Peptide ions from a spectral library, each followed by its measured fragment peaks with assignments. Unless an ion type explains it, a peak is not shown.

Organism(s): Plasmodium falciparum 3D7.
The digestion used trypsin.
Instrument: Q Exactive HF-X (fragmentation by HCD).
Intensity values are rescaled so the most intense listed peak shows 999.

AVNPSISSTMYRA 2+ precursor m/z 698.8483
143.118 ... 999 [a2]
1112.541 ... 835 [y10]
815.372 ... 788 [y7]
171.113 ... 751 [b2]
285.156 ... 413 [b3]
556.774 ... 305 [y10(2+)]
928.461 ... 274 [y8]
1015.491 ... 258 [y9]
728.343 ... 202 [y6]
1226.582 ... 145 [y11]
641.309 ... 113 [y5]
389.203 ... 104 [internal ISST]
540.262 ... 88 [y4]
409.220 ... 52 [y3]
1094.527 ... 51 [y10-H2O]
Confidence: firm, 99%

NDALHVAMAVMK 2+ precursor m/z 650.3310
129.103 ... 999 [y1-H2O]
147.113 ... 604 [y1]
230.078 ... 485 [b2]
301.115 ... 416 [b3]
278.154 ... 368 [y2]
923.445 ... 246 [b9]
886.463 ... 239 [y8]
749.406 ... 219 [y7]
551.259 ... 170 [b5]
377.222 ... 115 [y3]
721.364 ... 111 [b7]
1022.512 ... 109 [b10]
852.413 ... 98 [b8]
523.265 ... 96 [a5]
443.738 ... 96 [y8(2+)]
Confidence: firm, 99%

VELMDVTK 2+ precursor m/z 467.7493
72.082 ... 999 [imm(V)]
86.097 ... 867 [imm(L/I)]
201.124 ... 597 [a2]
229.118 ... 336 [b2]
706.383 ... 284 [y6]
129.103 ... 284 [y1-H2O]
248.161 ... 270 [y2]
102.056 ... 236 [imm(E)]
147.113 ... 198 [y1]
84.082 ... 151 [imm(K-NH3)]
593.302 ... 141 [y5]
835.423 ... 118 [y7]
360.159 ... 117 [internal LMD]
84.045 ... 113 [imm(E-H2O)]
462.257 ... 96 [y4]
347.230 ... 85 [y3]
223.116 ... 78 [y4-NH3(2+)]
Confidence: firm, 99%

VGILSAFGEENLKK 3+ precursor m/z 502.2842
120.081 ... 999 [imm(F)]
817.442 ... 597 [y7]
964.514 ... 431 [y8]
1122.578 ... 379 [y10]
129.103 ... 376 [a2]
1035.551 ... 193 [y9]
482.761 ... 190 [y8(2+)]
561.792 ... 172 [y10(2+)]
618.336 ... 129 [y11(2+)]
631.378 ... 129 [y5]
518.280 ... 84 [y9(2+)]
703.388 ... 73 [y13(2+)]
760.417 ... 71 [y6]
1235.667 ... 61 [y11]
371.231 ... 55 [internal GILS]
388.291 ... 52 [y3]
Confidence: firm, 99%

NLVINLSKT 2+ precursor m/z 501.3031
200.140 ... 999 [a2]
86.097 ... 904 [imm(L/I)]
228.135 ... 516 [b2]
72.082 ... 325 [imm(V)]
327.204 ... 324 [b3]
675.405 ... 187 [y6]
774.476 ... 172 [y7]
74.061 ... 139 [imm(T)]
216.135 ... 122 [internal SK]
335.195 ... 77 [y3]
315.168 ... 66 [internal NLS]
341.219 ... 61 [internal INL]
428.251 ... 59 [internal INLS]
440.288 ... 49 [b4]
448.278 ... 38 [y4]
657.393 ... 27 [y6-H2O]
412.293 ... 27 [a4]
756.465 ... 26 [y7-H2O]
Confidence: firm, 99%